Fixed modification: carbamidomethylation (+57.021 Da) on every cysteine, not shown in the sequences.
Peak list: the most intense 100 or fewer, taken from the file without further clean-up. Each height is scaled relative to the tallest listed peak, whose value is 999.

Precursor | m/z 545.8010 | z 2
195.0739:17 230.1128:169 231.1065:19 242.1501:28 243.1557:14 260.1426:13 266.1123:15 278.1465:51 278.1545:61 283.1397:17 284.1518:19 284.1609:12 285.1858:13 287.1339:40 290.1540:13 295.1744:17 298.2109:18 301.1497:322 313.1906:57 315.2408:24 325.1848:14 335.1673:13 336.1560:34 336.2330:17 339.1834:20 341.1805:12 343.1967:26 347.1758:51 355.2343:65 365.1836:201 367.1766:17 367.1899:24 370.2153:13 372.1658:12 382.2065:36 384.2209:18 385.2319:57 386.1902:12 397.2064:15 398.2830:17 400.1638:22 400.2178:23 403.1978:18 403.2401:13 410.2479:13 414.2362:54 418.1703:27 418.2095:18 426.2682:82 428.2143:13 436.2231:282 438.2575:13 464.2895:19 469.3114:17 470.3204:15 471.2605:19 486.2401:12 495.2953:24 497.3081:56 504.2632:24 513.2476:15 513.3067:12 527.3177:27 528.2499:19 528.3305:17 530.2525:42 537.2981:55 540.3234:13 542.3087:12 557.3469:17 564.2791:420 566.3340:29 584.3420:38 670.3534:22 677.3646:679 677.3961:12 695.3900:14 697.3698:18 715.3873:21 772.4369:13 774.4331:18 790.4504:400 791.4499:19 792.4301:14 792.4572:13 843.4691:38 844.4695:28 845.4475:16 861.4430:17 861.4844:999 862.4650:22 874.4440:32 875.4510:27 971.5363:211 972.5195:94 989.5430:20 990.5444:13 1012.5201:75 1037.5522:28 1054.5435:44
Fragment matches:
m/z 278.1545: y2 +MK
m/z 365.1836: y3 +S
m/z 436.2231: y4 +A
m/z 564.2791: y5 +Q
m/z 677.3646: y6 +I
m/z 339.1834: y6^2
m/z 790.4504: y7 +L
m/z 861.4844: y8 +A
m/z 989.5430: y9 +Q
m/z 230.1128: b2 +TQ
m/z 301.1497: b3 +A
m/z 414.2362: b4 +L
m/z 527.3177: b5 +I
m/z 260.1426: y2-18
m/z 347.1758: y3-18
m/z 418.2095: y4-18
m/z 772.4369: y7-18
m/z 843.4691: y8-18
m/z 971.5363: y9-18
m/z 972.5195: y9-17
m/z 283.1397: b3-18
m/z 397.2064: b4-17
m/z 242.1501: internal IQ
m/z 287.1339: internal QAS
m/z 298.2109: internal ALI
m/z 355.2343: internal LIQ
m/z 400.2178: internal IQAS
m/z 426.2682: internal QALI
m/z 791.4499: y7 13C
m/z 792.4572: y7 13C2
m/z 844.4695: y8-18 13C
m/z 990.5444: y9 13C
Top candidate: TQALIQASMK (confident)
Mass error: +2.0 ppm | Backbone bonds with an ion: 8 of 9 | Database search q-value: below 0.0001 | Organism: Caulobacter vibrioides | Precursor neutral mass: 1089.587 Da | Order not fixed by the main ion series: M9-K10

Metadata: This one is from Caulobacter vibrioides NA1000. Experimental condition: strain: NA1000; material: whole cells. The digestion used trypsin. Tandem mass spectra were obtained on timsTOF Pro.